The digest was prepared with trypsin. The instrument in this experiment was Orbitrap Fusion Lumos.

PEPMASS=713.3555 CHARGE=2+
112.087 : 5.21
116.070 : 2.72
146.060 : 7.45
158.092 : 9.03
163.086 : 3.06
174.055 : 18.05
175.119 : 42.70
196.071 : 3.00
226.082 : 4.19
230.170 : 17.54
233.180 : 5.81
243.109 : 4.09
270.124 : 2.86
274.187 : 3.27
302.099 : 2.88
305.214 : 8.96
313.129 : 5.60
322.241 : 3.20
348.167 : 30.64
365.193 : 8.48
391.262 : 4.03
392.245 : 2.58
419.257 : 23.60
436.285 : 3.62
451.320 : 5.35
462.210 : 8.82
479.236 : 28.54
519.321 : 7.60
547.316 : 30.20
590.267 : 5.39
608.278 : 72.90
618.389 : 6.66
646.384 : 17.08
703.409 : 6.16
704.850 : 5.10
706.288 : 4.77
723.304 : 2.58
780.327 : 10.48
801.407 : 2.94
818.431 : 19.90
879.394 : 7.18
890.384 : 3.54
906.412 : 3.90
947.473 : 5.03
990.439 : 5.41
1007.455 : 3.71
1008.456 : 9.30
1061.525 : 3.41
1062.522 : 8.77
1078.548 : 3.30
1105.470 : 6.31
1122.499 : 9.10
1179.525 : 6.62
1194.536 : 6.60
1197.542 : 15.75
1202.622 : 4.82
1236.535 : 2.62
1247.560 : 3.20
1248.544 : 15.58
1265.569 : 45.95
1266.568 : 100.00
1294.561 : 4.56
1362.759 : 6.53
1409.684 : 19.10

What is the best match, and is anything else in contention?
  [+304.2071]-NQVGDENW[+3.9949]R (confidence 90%)

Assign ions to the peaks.
112.09 (immonium R-17) | 158.09 (y1-17) | 175.12 (y1) | 302.10 (internal-GDE) | 305.21 (tag ion) | 348.17 (y2-17) | 365.19 (y2) | 391.26 (a1) | 419.26 (b1) | 462.21 (y3-17) | 479.24 (y3) | 519.32 (a2) | 547.32 (b2) | 590.27 (y4-18) | 608.28 (y4) | 618.39 (a3) | 646.38 (b3) | 703.41 (b4) | 723.30 (y5) | 780.33 (y6) | 801.41 (b5-17) | 818.43 (b5) | 879.39 (y7) | 947.47 (b6) | 1007.46 (y8) | 1061.53 (b7)

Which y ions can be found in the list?
y1, y2, y3, y4, y5, y6, y7 and y8.

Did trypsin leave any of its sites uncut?
Missed cleavages: none.